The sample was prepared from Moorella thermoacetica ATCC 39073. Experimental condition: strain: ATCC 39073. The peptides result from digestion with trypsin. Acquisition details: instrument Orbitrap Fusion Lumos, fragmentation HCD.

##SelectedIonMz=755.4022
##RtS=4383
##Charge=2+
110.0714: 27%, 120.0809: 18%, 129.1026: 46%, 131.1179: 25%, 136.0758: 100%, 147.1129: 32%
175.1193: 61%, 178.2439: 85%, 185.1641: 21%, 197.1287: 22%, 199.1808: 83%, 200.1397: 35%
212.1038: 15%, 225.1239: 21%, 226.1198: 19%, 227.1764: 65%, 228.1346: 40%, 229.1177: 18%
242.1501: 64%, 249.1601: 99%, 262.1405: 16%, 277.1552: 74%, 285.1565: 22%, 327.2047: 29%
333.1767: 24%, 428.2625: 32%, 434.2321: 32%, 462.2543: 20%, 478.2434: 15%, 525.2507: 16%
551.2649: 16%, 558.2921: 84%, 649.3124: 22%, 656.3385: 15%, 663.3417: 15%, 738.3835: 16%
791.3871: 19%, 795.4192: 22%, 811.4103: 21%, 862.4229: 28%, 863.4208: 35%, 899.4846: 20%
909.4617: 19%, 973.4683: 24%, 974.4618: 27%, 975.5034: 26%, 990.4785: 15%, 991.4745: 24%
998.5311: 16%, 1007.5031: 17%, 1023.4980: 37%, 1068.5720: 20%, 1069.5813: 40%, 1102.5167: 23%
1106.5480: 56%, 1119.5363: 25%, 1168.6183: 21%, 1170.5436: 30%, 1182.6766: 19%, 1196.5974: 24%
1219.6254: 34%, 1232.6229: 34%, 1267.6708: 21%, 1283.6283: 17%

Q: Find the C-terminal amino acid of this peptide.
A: Arginine [R].

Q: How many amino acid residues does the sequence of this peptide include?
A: 13 amino acid residues.

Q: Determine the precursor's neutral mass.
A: (m/z − 1.00728) × 2 = 1508.790 Da.

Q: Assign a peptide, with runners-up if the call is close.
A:
* IIIM[Oxidation]NNGYLGMVR, very high, 99%

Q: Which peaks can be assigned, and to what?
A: 136.0758 = Imm-Y, 175.1193 = y1, 199.1808 = a2, 227.1764 = b2, 462.2543 = y4, 795.4192 = y7, 909.4617 = y8, 1023.4980 = y9, 1106.5480 = y10-CH4SO, 1170.5436 = y10, 1219.6254 = y11-CH4SO, 1283.6283 = y11

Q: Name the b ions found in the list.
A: b2.

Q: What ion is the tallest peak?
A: The ion at m/z 136.0758 is Imm-Y, corresponding to the immonium ion of tyrosine.